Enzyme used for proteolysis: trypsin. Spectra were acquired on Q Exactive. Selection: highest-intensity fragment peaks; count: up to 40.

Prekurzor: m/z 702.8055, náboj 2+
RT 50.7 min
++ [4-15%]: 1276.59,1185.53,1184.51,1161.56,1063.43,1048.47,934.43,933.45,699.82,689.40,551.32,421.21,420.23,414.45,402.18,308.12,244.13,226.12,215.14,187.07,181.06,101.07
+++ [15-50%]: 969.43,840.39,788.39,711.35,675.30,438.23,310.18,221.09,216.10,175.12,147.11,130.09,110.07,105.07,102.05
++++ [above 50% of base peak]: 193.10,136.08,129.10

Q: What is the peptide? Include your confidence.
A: GYSQEEC(+57.02)LQYK
Confidence: 99%

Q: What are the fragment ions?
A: Imm-Y at 136.08; a2 at 193.10; y1-H2O at 129.10; y7 at 969.43; y1 at 147.11; y6 at 840.39; b2 at 221.09; y1-NH3 at 130.09; y2 at 310.18; y3 at 438.23; internal SQ at 216.10; Imm-E at 102.05; y5 at 711.35; Imm-Q at 101.07; y9 at 1184.51; b3 at 308.12; y4 at 551.32; y3-H2O at 420.23; y3-NH3 at 421.21; internal C(+57.02)LQ at 402.18

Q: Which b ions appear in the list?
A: b2 and b3.

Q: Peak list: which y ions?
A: y1, y2, y3, y4, y5, y6, y7 and y9.

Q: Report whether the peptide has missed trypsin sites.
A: Count: 0.

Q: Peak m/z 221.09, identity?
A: m/z 221.09 is assigned as b2, that is, the first 2 residues (GY), charge 1+.